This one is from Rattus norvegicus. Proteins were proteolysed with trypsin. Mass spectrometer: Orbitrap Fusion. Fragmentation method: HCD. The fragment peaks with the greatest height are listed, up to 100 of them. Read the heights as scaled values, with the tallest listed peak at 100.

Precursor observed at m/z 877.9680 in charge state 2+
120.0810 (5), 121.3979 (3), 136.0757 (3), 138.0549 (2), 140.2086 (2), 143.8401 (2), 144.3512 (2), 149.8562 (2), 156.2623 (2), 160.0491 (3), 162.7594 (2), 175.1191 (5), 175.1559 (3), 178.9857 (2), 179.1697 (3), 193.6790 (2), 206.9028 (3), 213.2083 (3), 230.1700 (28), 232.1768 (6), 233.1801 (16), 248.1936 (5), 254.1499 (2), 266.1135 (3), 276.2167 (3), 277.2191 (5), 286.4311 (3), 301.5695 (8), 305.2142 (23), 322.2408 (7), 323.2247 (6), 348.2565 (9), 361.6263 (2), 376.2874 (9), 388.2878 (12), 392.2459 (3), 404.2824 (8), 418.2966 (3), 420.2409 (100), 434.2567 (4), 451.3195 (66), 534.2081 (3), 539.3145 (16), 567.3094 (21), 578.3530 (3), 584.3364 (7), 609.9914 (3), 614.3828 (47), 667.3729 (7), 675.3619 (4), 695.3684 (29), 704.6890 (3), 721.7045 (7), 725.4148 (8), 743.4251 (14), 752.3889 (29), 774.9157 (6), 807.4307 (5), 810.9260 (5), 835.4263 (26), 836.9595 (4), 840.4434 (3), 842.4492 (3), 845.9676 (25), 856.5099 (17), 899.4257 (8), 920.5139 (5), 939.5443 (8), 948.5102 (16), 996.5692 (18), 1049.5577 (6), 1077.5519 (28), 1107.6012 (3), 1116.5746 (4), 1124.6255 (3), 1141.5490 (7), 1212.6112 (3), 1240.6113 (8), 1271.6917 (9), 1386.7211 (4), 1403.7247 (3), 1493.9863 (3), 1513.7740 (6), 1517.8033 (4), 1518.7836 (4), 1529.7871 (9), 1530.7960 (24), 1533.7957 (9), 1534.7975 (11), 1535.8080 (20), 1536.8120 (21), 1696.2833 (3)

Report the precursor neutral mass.
Mass (neutral) 1753.921 Da, computed as (m/z − 1.00728) × 2.

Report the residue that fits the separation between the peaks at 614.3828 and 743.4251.
Gap: 129.0423 | Match: glutamate (E) | Residue mass: 129.0426

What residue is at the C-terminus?
K, lysine.

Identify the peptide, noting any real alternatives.
1) [+304.2071]-DFQGM[+15.9949]LEYK[+304.2071]: 99%

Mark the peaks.
451.3195 (y1); 614.3828 (y2); 743.4251 (y3); 856.5099 (y4); 420.2409 (b1); 567.3094 (b2); 695.3684 (b3); 752.3889 (b4); 899.4257 (b5); 1141.5490 (b7); 725.4148 (y3-H2O); 939.5443 (y5-CH4SO); 996.5692 (y6-CH4SO); 1124.6255 (y7-CH4SO); 1271.6917 (y8-CH4SO); 835.4263 (b5-CH4SO); 948.5102 (b6-CH4SO); 1077.5519 (b7-CH4SO); 1240.6113 (b8-CH4SO); 392.2459 (a1); 539.3145 (a2); 667.3729 (a3); 845.9676 (precursor-CH4SO++); 120.0810 (imm F); 136.0757 (imm Y); 305.2142 (intact tag)

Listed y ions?
y1, y2, y3 and y4.

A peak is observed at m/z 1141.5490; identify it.
The peak at m/z 1141.5490 is assigned to b7, which represents the first 7 residues (DFQGMLE), charge 1+.